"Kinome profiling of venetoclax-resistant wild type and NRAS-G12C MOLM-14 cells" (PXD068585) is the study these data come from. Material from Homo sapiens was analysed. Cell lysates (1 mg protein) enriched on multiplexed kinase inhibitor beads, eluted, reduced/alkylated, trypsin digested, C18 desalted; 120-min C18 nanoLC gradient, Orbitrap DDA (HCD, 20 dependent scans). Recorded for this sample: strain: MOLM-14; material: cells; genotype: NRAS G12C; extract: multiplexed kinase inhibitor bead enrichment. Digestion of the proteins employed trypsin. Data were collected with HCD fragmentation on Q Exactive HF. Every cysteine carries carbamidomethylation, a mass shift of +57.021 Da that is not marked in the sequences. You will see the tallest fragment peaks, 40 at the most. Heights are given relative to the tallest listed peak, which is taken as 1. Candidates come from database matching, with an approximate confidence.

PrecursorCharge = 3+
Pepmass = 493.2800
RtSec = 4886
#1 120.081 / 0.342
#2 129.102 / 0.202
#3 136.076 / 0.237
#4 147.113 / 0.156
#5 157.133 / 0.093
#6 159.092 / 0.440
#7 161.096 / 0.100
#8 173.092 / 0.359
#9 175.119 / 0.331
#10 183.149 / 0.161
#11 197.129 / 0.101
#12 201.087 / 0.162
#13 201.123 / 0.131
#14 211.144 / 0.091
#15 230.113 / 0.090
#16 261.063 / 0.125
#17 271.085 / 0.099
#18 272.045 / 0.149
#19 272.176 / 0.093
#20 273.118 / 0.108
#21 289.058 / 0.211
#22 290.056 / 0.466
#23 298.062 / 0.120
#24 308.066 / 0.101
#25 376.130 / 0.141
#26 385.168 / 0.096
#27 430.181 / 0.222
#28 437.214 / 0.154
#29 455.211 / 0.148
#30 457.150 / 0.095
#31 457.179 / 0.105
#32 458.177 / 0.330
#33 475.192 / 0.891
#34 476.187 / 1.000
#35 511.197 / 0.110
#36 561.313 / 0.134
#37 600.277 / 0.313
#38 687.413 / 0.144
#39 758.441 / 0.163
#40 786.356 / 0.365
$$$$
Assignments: none made
Plausible peptides: unassigned
Neutral mass: 1476.818 Da